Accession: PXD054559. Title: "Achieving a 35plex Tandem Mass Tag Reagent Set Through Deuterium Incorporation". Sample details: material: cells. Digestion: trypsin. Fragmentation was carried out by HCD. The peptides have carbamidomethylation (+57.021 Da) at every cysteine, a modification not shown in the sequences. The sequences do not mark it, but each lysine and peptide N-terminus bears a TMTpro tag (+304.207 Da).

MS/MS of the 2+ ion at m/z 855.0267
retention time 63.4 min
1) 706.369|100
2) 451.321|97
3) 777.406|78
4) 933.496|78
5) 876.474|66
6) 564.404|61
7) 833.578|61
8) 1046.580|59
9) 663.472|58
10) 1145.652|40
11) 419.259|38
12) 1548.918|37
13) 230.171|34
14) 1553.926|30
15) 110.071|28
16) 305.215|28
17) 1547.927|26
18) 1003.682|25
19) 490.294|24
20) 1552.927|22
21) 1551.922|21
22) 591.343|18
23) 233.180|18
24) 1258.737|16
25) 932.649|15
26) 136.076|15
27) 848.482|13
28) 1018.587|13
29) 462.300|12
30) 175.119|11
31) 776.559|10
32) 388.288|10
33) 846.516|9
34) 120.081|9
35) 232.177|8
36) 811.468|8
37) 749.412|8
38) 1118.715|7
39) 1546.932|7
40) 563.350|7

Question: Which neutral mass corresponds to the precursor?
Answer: In daltons, 1708.039, from (m/z − 1.00728) × 2.

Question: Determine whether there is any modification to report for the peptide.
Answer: No, there is none to report.

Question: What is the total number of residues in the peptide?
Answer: Length: 11 residues.

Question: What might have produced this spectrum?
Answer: NATDAVGIVLK (very high, 99%)

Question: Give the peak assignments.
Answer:
305.215: intact tag
419.259: b(1)
451.321: y(1)
462.300: a(2)
490.294: b(2)
563.350: a(3)
564.404: y(2)
591.343: b(3)
663.472: y(3)
706.369: b(4)
749.412: a(5)
776.559: y(4)
777.406: b(5)
833.578: y(5)
846.516: p-NH3++
848.482: a(6)
876.474: b(6)
932.649: y(6)
933.496: b(7)
1003.682: y(7)
1018.587: a(8)
1046.580: b(8)
1118.715: y(8)
1145.652: b(9)
1258.737: b(10)

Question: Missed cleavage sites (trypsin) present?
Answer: There are none.